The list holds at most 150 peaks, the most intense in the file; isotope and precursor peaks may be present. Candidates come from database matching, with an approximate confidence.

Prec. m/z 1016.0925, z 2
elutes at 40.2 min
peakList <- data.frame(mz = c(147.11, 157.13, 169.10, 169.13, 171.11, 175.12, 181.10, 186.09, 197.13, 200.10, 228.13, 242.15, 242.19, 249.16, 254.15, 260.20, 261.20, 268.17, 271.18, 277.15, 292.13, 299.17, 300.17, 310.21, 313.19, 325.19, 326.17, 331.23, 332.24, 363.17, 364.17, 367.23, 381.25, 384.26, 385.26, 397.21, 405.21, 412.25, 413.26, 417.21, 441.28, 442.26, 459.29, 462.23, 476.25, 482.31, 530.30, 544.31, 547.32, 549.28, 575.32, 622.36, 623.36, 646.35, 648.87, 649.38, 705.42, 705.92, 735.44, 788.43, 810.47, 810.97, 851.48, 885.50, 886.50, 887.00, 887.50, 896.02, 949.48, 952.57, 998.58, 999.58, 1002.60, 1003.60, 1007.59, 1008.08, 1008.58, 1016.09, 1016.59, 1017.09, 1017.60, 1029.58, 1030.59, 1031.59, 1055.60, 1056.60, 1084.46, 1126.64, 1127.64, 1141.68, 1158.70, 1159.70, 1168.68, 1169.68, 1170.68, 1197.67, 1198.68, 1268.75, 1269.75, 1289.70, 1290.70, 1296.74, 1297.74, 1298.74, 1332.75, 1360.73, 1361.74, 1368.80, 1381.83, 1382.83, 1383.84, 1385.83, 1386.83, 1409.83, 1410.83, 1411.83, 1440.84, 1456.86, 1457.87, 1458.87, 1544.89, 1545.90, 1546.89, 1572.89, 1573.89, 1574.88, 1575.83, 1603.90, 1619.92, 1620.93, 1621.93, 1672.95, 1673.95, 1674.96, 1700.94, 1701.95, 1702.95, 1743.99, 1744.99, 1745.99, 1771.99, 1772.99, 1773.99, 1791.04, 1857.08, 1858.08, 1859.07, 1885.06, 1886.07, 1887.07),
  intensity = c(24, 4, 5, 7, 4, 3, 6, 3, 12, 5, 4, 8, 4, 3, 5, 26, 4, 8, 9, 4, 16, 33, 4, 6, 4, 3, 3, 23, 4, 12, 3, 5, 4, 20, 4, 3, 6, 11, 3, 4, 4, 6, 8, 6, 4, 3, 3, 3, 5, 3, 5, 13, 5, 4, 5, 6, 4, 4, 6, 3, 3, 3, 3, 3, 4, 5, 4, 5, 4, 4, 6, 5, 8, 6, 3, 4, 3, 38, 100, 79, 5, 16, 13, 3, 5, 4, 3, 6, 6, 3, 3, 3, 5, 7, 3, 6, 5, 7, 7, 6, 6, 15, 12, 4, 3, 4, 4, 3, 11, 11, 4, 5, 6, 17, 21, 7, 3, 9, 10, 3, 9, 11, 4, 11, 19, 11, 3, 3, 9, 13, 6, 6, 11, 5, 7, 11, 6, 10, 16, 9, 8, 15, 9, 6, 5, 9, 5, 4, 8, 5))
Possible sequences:
1. GALGLYANLRPAVIYQALK	99%
Theoretical neutral mass: 2030.1677 Da; Matched intensity: 71%; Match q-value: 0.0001; Protein: 3-isopropylmalate dehydrogenase (leuB, A3DHI2); Protein positions: 98-116; Protein's organism: Acetivibrio thermocellus; Stretches of unproven order: G1-L3, N8-L9
Peaks accounted for: 147.11 (y1) | 169.10 (internal-PA) | 171.11 (internal-LG) | 186.09 (internal-AN) | 200.10 (internal-QA) | 228.13 (internal-NL) | 242.15 (b3) | 242.19 (y2-H2O) | 249.16 (internal-LY-CO) | 260.20 (y2) | 261.20 (y2 13C) | 268.17 (internal-PAV) | 271.18 (a4) | 277.15 (internal-LY) | 292.13 (internal-YQ) | 299.17 (b4) | 300.17 (b4 13C) | 313.19 (internal-QAL) | 331.23 (y3) | 332.24 (y3 13C) | 363.17 (internal-YQA) | 364.17 (internal-YQA 13C) | 381.25 (internal-PAVI) | 384.26 (a5) | 385.26 (a5 13C) | 405.21 (internal-IYQ) | 412.25 (b5) | 413.26 (b5 13C) | 441.28 (y4-H2O) | 442.26 (y4-NH3) | 459.29 (y4) | 462.23 (internal-LYAN) | 476.25 (internal-IYQA) | 544.31 (internal-PAVIY) | 547.32 (a6) | 575.32 (b6) | 622.36 (y5) | 623.36 (y5 13C) | 646.35 (b7) | 648.87 (b13²⁺) | 649.38 (b13²⁺ 13C) | 705.42 (b14²⁺) | 705.92 (b14²⁺ 13C) | 735.44 (y6) | 810.47 (y14²⁺) | 810.97 (y14²⁺ 13C) | 886.50 (b17²⁺) | 887.00 (y16-NH3²⁺) | 887.50 (y16-NH3²⁺ 13C) | 1002.60 (y9) | 1003.60 (y9 13C) | 1016.09 (precursor²⁺) | 1029.58 (b10) | 1030.59 (b10 13C) | 1031.59 (b10 13C2) | 1126.64 (b11) | 1127.64 (b11 13C) | 1141.68 (y10-NH3) | 1158.70 (y10) | 1159.70 (y10 13C) | 1169.68 (a12) | 1170.68 (a12 13C) | 1197.67 (b12) | 1198.68 (b12 13C) | 1268.75 (a13) | 1269.75 (a13 13C) | 1296.74 (b13) | 1297.74 (b13 13C) | 1298.74 (b13 13C2) | 1368.80 (y12-NH3) | 1381.83 (a14) | 1382.83 (a14 13C) | 1383.84 (a14 13C2) | 1385.83 (y12) | 1386.83 (y12 13C) | 1409.83 (b14) | 1410.83 (b14 13C) | 1411.83 (b14 13C2) | 1456.86 (y13) | 1457.87 (y13 13C) | 1458.87 (y13 13C2) | 1544.89 (a15) | 1545.90 (a15 13C) | 1546.89 (a15 13C2) | 1572.89 (b15) | 1573.89 (b15 13C) | 1619.92 (y14) | 1620.93 (y14 13C) | 1621.93 (y14 13C2) | 1672.95 (a16) | 1673.95 (a16 13C) | 1674.96 (a16 13C2) | 1700.94 (b16) | 1701.95 (b16 13C) | 1702.95 (b16 13C2) | 1743.99 (a17) | 1744.99 (a17 13C) | 1745.99 (a17 13C2) | 1771.99 (b17) | 1772.99 (y16-NH3) | 1773.99 (y16-NH3 13C) | 1857.08 (a18) | 1858.08 (a18 13C) | 1859.07 (a18 13C2) | 1885.06 (b18) | 1886.07 (y17-NH3) | 1887.07 (y17-NH3 13C)

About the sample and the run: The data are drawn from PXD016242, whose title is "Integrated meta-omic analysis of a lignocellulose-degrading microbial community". Cleavage enzyme: trypsin. The peptide ions were fragmented by HCD; the mass spectrometer was Q Exactive.